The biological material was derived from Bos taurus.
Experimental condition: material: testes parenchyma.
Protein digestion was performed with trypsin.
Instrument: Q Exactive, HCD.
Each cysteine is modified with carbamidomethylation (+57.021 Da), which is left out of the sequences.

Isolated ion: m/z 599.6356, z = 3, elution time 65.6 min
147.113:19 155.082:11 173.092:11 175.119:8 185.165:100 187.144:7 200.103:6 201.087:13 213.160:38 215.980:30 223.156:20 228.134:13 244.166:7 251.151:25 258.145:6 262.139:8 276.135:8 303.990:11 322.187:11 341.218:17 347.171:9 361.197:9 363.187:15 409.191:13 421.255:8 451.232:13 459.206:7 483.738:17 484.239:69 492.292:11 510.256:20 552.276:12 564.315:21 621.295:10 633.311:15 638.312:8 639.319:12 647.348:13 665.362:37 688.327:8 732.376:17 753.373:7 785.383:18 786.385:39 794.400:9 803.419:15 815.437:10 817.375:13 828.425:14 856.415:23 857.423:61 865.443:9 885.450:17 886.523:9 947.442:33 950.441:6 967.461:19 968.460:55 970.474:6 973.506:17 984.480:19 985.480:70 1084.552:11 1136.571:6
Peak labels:
mz,ion
147.113,y1
633.311,y5
732.376,y6
803.419,y7
173.092,b2
552.276,b5
665.362,b6
794.400,b7
865.443,b8
258.145,y2-H2O
786.385,y7-NH3
985.480,y9-H2O
155.082,b2-H2O
647.348,b6-H2O
638.312,b12-H2O++
451.232,internal-AHEL
Best candidate: TAHELIEAEAVEDIEK (prob. 99%)
Mods: none; Intensity explained: 25%; Backbone bonds with an ion: 9 of 15; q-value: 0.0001; Protein: SAFB-like transcription modulator (SLTM, A0A3Q1NB02); Organism: Bos taurus; Observed mass: 1795.885 Da; Order not shown by the fragments: T1-A2, H3-L5, E12-E15
Probably co-isolated: LVQAFQFTDK, 2+, precursor 598.82. Ions: b2 213.160, y2 262.139, b3 341.218, y3 363.187, y4 510.256, y6 785.383, y7 856.415, y8 984.480